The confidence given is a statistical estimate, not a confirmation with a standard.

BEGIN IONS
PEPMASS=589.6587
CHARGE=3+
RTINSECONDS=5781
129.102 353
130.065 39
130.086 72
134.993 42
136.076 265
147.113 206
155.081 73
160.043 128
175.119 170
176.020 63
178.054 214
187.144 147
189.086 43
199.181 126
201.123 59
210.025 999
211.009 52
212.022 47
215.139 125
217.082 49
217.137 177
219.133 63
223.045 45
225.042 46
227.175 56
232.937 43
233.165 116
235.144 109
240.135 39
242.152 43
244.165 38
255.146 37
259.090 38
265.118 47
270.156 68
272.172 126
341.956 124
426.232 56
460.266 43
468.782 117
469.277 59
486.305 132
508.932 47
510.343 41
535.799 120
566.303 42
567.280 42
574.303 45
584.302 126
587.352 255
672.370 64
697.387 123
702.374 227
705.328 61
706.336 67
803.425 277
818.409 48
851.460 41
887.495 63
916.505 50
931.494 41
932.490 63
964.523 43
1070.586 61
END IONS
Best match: no reliable match
Neutral mass: 1765.954 Da

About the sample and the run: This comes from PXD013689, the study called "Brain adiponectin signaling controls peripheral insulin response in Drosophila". The sample derives from Drosophila melanogaster. The sample: material: whole larvae lysate; extract: anti-Myc immunoprecipitation. Digestion: trypsin. Spectrometer: Q Exactive.